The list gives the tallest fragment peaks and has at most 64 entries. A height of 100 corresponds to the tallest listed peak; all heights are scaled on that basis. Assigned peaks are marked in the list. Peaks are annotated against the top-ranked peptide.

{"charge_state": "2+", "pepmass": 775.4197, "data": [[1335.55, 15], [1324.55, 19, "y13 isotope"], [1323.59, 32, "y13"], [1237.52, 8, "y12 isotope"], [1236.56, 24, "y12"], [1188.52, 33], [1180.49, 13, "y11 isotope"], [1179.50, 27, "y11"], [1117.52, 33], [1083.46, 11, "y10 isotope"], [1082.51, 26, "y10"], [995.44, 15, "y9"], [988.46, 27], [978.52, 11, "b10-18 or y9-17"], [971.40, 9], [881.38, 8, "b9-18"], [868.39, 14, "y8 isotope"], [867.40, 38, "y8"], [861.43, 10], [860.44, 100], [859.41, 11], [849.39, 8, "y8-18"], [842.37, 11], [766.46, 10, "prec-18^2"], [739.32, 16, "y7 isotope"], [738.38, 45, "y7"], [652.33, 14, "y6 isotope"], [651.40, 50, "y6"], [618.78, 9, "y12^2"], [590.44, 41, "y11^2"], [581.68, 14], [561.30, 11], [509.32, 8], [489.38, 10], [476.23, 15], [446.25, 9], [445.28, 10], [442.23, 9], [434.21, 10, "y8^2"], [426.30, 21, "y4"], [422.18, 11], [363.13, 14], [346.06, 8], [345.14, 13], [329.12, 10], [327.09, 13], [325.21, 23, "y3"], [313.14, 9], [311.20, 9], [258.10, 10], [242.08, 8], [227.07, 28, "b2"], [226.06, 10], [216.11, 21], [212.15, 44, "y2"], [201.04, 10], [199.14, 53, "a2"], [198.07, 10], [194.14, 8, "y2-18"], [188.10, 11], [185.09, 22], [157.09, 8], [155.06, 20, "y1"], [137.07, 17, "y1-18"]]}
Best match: LLSGPSQESPQTLGK(+8)
Match confidence: confident, 99%
Mods: a heavy SILAC label on K15
Mass error: +0.6 ppm
Explained intensity: 55%
Cleavages seen: 12 of 14
From protein: DNA-binding protein REPIN1 (REPIN1, Q9BWE0)
Position in protein: 19-33
Observed mass: 1548.825 Da

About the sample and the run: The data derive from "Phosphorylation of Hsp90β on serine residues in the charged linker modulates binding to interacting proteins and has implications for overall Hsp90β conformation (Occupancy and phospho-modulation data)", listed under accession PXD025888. The sample analysed here came from Homo sapiens. Mass spectrometer used: Orbitrap Fusion. Fragment masses are of low resolution, good to about 0.5 m/z.